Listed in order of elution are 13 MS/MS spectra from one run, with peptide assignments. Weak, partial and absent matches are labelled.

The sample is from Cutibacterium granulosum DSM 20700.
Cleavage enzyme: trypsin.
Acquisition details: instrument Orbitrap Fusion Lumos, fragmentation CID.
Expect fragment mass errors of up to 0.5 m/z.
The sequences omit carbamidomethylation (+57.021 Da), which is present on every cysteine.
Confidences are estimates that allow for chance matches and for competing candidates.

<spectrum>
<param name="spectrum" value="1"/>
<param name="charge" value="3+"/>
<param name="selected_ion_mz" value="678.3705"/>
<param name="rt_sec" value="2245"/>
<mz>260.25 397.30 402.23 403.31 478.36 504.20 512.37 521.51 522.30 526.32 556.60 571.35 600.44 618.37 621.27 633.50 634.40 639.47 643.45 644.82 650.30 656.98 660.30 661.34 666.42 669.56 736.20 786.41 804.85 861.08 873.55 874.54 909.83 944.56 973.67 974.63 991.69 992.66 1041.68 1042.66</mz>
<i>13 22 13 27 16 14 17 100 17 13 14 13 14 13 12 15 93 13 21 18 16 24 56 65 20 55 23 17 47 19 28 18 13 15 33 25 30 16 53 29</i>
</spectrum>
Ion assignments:
260.25 y(2)
397.30 y(3)
526.32 y(4)
639.47 y(5)
786.41 y(6)
873.55 y(7)
944.56 y(8)
1041.68 y(9)
521.51 y(9)^2
600.44 y(11)^2
650.30 y(12)^2
736.20 y(14)^2
804.85 y(15)^2
861.08 y(16)^2
644.82 y(18)^3
633.50 b(6)
991.69 b(10)
973.67 b(10)-H2O
874.54 y(7) isotope
974.63 b(10)-H2O isotope
992.66 b(10) isotope
1042.66 y(9) isotope
Assignment: TPILHATVSAPASM(ox)IEHLK with an M+1 precursor
Match probability: 99%
Not ruled out: n/a
Mods: oxidation on M14
Backbone bonds with an ion: 15 of 18

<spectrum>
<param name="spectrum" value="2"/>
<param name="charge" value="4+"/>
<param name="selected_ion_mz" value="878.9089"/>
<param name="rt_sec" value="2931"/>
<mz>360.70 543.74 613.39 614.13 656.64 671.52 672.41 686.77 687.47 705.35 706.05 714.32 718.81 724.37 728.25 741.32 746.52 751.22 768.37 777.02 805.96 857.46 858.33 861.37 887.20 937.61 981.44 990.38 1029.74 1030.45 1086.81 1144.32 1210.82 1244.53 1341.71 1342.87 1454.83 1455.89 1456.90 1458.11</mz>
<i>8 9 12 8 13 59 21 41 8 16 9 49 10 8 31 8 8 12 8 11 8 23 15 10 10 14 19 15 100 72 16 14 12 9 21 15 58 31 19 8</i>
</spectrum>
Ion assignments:
857.46 y(15)^2
937.61 y(16)^2
1029.74 y(18)^2
686.77 y(18)^3
613.39 b(6)
741.32 b(7)
614.13 b(11)^2
1341.71 b(12)
671.52 b(12)^2
1454.83 b(13)
728.25 b(13)^2
724.37 b(7)-NH3 or y(19)^3
1342.87 b(12) isotope
1455.89 b(13) isotope
Assignment: AAIDELQQHGYDIPSCPDSPQTDEEREIAAR with an M+1 precursor
Match probability: 80%
Not ruled out: n/a

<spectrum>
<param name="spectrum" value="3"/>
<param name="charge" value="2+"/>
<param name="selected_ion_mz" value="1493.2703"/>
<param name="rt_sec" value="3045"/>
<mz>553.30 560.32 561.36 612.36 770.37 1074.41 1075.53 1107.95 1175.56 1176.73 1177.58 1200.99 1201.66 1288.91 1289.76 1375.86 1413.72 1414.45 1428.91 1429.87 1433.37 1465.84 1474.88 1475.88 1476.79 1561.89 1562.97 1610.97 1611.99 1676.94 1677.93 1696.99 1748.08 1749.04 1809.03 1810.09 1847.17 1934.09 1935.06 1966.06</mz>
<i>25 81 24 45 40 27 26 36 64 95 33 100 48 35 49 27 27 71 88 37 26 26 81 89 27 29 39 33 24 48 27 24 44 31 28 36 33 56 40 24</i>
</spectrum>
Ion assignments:
560.32 y(6)
1074.41 y(11)
1175.56 y(12)
1288.91 y(13)
1474.88 y(15)
1561.89 y(16)
1676.94 y(17)
1748.08 y(18)
1847.17 y(19)
1934.09 y(20)
1200.99 y(25)^2
1413.72 y(29)^2
770.37 b(8)
1696.99 b(18)
1810.09 b(19)
561.36 y(6) isotope
1475.88 y(15) isotope
1677.93 y(17) isotope
1749.04 y(18) isotope
1935.06 y(20) isotope
Assignment: SAPDVDGKPALSVAN(deam)SSVITTQVADSAPSAK with an M+1 precursor
Match probability: 60%
Not ruled out: SAPDVDGKPALSVANSSVITTQ(deam)VADSAPSAK with an M+1 precursor (30%)

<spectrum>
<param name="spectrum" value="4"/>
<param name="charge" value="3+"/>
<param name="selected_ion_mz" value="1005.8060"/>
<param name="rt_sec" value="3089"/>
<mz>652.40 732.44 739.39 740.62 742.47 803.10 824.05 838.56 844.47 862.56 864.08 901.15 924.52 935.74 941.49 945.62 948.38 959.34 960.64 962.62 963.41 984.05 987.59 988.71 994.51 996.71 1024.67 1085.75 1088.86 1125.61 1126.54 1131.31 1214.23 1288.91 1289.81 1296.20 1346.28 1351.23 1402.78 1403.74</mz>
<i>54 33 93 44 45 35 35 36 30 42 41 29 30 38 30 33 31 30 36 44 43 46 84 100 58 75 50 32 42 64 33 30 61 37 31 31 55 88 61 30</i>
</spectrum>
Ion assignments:
652.40 y(6)
739.39 y(7)
838.56 y(8)
1125.61 y(11)
1288.91 y(12)
824.05 y(16)^2
1085.75 y(21)^2
1214.23 y(24)^2
1346.28 y(26)^2
1402.78 y(27)^2
935.74 y(27)^3
960.64 b(9)
742.47 b(14)^2
864.08 b(17)^2
945.62 b(18)^2
1024.67 y(10) or b(20)^2
1126.54 y(11) isotope
1289.81 y(12) isotope
Assignment: LPITYGAQ(deam)DISAHDDGAYTGEVSGTM(ox)LSK with an M+1 precursor
Match probability: 90%
Not ruled out: n/a
Mods: deamidation on Q8 and oxidation on M26
Backbone bonds with an ion: 12 of 28

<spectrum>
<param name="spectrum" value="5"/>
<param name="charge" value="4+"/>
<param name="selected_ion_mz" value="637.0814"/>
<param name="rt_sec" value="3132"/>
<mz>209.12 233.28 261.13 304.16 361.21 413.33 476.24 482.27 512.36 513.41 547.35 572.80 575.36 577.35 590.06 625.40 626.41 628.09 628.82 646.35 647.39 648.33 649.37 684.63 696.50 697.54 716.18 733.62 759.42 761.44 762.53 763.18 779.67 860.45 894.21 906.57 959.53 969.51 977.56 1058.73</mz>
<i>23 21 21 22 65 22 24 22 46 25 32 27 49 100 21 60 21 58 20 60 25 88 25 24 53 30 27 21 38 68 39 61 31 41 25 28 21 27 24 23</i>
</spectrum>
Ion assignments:
304.16 y(2)
361.21 y(3)
476.24 y(4)
575.36 y(5)
646.35 y(6)
759.42 y(7)
906.57 y(8)
977.56 y(9)
684.63 y(13)^2
779.67 y(21)^3
209.12 b(2)
482.27 b(8)^2
716.18 b(13)^2
547.35 b(15)^3
959.53 y(9)-H2O
647.39 y(6) isotope
Assignment: AHLDRIEQVDGPVHAFLAVDGER with an M+1 precursor
Match probability: 98%
Not ruled out: n/a
Mods: none
Backbone bonds with an ion: 12 of 22

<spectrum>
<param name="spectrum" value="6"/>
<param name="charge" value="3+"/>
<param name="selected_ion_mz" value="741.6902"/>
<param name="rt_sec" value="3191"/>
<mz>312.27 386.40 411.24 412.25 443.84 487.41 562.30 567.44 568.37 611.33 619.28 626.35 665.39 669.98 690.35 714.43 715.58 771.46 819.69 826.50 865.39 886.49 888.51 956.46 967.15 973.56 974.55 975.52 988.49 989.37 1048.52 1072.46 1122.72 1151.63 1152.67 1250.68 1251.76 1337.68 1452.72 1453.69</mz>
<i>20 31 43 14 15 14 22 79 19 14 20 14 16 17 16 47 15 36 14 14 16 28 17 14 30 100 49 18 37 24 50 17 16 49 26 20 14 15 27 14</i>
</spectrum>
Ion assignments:
312.27 y(2)
411.24 y(3)
567.44 y(5)
714.43 y(6)
771.46 y(7)
386.40 y(7)^2
886.49 y(8)
443.84 y(8)^2
973.56 y(9)
487.41 y(9)^2
1072.46 y(10)
988.49 b(8)
1151.63 b(9)
1250.68 b(10)
1337.68 b(11)
1452.72 b(12)
956.46 b(17)^2
412.25 y(3) isotope
568.37 y(5) isotope
715.58 y(6) isotope
974.55 y(9) isotope
989.37 b(8) isotope
1152.67 b(9) isotope
1251.76 b(10) isotope
1453.69 b(12) isotope
Assignment: KYAEFGEYYVSN(deam)GFGVVHR
Match probability: 99%
Not ruled out: n/a
Mods: deamidation on N12
Error: +2.5 ppm
Backbone bonds with an ion: 9 of 18

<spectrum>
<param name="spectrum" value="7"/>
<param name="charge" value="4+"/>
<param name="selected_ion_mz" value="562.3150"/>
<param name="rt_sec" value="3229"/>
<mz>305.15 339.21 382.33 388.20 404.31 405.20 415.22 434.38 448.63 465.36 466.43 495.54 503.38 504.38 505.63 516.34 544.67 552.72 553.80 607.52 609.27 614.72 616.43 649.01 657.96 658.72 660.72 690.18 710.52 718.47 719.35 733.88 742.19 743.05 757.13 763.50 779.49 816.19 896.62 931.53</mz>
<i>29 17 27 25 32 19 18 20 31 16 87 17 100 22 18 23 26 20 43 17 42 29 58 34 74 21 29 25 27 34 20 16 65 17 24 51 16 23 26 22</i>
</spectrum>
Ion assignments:
305.15 y(3)
404.31 y(4)
503.38 y(5)
616.43 y(6)
763.50 y(7)
382.33 y(7)^2
466.43 y(9)^2
609.27 y(12)^2
607.52 b(12)^2
657.96 b(13)^2
742.19 b(15)^2
649.01 b(13)-H2O^2
504.38 y(5) isotope
Assignment: TGIIHTPHGDIATPAFIVVGTK with an M+1 precursor
Match probability: 90%
Not ruled out: n/a
Mods: none
Backbone bonds with an ion: 8 of 21

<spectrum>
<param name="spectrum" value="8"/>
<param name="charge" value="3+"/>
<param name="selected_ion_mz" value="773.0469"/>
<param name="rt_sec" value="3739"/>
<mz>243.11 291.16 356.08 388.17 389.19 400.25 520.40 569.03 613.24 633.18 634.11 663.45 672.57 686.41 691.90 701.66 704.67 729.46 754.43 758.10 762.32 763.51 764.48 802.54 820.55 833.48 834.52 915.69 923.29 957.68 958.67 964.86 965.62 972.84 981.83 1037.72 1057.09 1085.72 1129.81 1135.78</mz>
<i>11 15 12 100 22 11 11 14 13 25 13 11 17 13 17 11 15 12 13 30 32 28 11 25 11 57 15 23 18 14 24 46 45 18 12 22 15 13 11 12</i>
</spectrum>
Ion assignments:
291.16 y(3)
388.17 y(4)
633.18 y(6)
762.32 y(7)
833.48 y(8)
701.66 y(13)^2
758.10 y(14)^2
1037.72 y(19)^2
243.11 b(2)
356.08 b(3)
802.54 b(7)
915.69 b(8)
1135.78 b(10)
964.86 b(17)^2
1057.09 b(19)^2
1085.72 b(20)^2
389.19 y(4) isotope
634.11 y(6) isotope
834.52 y(8) isotope
Assignment: LELPIHVIGYGCMAENMPSGK with an M+1 precursor
Match probability: 98%
Not ruled out: n/a
Mods: only the fixed ones
Backbone bonds with an ion: 12 of 20

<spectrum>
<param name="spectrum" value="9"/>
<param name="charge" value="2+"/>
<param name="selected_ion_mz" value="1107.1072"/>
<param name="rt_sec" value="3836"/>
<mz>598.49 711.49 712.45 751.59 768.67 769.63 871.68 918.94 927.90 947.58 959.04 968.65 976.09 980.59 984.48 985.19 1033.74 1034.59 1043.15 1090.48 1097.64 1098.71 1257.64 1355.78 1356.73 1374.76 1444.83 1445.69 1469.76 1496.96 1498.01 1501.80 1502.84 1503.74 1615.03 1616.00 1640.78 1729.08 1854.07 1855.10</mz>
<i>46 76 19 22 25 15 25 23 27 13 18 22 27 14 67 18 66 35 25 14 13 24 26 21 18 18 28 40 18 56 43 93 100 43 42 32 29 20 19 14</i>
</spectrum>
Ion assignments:
980.59 y(8)
1444.83 y(12)
1501.80 y(13)
1615.03 y(14)
598.49 b(6)
711.49 b(7)
768.67 b(8)
1854.07 b(17)
927.90 b(17)^2
984.48 b(18)^2
751.59 b(8)-NH3 or y(13)^2
1033.74 b(19)^2 or y(19)-H2O^2
1097.64 p-H2O^2
712.45 b(7) isotope
769.63 b(8) isotope
1502.84 y(13) isotope
1616.00 y(14) isotope
1855.10 b(17) isotope
Assignment: KGADLLLGPTHEEMFTLLVK with an M+1 precursor
Match probability: 90%
Not ruled out: n/a
Mods: none
Backbone bonds with an ion: 6 of 19

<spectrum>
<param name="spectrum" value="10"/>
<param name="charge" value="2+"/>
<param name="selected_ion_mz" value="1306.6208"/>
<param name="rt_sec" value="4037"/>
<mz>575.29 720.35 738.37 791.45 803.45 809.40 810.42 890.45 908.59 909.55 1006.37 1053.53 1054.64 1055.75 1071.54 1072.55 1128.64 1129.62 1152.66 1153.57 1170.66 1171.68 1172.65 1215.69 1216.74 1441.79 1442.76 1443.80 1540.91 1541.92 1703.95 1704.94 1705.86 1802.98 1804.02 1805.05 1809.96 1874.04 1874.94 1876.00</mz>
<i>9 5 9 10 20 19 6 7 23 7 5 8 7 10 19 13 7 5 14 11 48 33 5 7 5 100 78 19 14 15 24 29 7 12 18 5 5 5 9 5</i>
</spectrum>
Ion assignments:
575.29 y(5)
803.45 y(7)
1128.64 y(10)
1215.69 y(11)
1441.79 y(13)
1540.91 y(14)
1703.95 y(15)
1802.98 y(16)
1874.04 y(17)
1006.37 y(18)^2
1055.75 y(19)^2
738.37 b(6)
809.40 b(7)
908.59 b(8)
1071.54 b(9)
1170.66 b(10)
720.35 b(6)-H2O
791.45 b(7)-H2O
890.45 b(8)-H2O
1053.53 b(9)-H2O
1152.66 b(10)-H2O
810.42 b(7) isotope
909.55 b(8) isotope
1072.55 b(9) isotope
1129.62 y(10) isotope
1153.57 b(10)-H2O isotope
1171.68 b(10) isotope
1216.74 y(11) isotope
1442.76 y(13) isotope
1541.92 y(14) isotope
1704.94 y(15) isotope
Assignment: EAWDVHAVYVPESPLDLDAEAER with an M+1 precursor
Match probability: 99%
Not ruled out: n/a
Mods: none
Backbone bonds with an ion: 11 of 22

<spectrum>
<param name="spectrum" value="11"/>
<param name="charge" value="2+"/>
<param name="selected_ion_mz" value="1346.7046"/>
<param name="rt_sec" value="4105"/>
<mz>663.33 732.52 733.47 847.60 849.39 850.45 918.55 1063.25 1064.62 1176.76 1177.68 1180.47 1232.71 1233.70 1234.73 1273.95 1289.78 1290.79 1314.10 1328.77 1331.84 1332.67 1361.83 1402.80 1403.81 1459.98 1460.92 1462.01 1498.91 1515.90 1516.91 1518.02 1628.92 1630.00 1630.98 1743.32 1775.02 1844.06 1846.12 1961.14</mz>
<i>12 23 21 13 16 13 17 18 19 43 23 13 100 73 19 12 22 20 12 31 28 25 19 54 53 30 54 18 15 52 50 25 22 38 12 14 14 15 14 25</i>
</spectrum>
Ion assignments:
732.52 y(6)
847.60 y(7)
918.55 y(8)
1232.71 y(11)
1331.84 y(12)
1402.80 y(13)
1515.90 y(14)
1628.92 y(15)
663.33 b(5)
849.39 b(7)
1176.76 b(10)
1289.78 b(11)
1459.98 b(13)
1498.91 b(14)-H2O
1177.68 b(10) isotope
1233.70 y(11) isotope
1290.79 b(11) isotope
1332.67 y(12) isotope
1403.81 y(13) isotope
Assignment: YEKLEADTLILAVGQEADTSFLHK with an M+1 precursor
Match probability: 80%
Not ruled out: YEKLEADTLILAVGQ(deam)EADTSFLHK (10%)

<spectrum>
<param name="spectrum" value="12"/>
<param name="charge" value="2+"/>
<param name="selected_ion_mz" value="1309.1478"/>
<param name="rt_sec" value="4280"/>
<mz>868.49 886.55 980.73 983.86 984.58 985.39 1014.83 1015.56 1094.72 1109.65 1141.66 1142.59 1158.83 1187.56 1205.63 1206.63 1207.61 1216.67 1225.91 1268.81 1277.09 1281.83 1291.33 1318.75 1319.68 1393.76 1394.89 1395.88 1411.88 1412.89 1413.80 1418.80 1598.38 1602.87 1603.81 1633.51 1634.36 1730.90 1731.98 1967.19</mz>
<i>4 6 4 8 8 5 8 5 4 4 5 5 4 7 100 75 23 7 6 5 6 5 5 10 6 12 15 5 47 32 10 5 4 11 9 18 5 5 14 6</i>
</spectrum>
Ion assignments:
1205.63 y(11)
1318.75 y(12)
1602.87 y(15)
1730.90 y(17)
886.55 b(8)
1411.88 b(14)
1187.56 y(11)-H2O
868.49 b(8)-H2O
1281.83 b(13)-NH3
1393.76 b(14)-H2O
1394.89 b(14)-NH3
1206.63 y(11) isotope
1319.68 y(12) isotope
1395.88 b(14)-NH3 isotope
1412.89 b(14) isotope
1603.81 y(15) isotope
Assignment: GEPLTFQLGAGQVIPGWDDGVQGM(ox)K with an M+1 precursor
Match probability: 55%
Not ruled out: n/a

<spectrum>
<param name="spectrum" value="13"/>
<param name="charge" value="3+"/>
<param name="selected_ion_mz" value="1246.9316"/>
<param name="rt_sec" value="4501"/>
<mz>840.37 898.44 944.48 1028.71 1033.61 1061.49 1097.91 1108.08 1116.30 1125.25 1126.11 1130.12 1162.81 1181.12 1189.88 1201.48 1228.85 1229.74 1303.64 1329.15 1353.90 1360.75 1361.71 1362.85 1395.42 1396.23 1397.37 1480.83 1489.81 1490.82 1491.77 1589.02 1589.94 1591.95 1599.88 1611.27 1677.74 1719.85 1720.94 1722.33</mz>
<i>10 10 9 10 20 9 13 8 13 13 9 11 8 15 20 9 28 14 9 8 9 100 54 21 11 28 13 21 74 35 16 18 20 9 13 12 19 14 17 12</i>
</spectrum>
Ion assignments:
1033.61 y(9)
1360.75 y(12)
1489.81 y(13)
1719.85 y(15)
1589.02 y(29)^2
1480.83 b(13)
1125.25 b(21)^2
1189.88 b(22)^2
1116.30 b(21)-H2O^2
1361.71 y(12) isotope
1490.82 y(13) isotope
1720.94 y(15) isotope
Assignment: LIDYGFHAPTMSFPVAGTLMVEPTESEDLAEVDR with an M+1 precursor
Match probability: 90%
Not ruled out: n/a
Mods: none
Backbone bonds with an ion: 6 of 33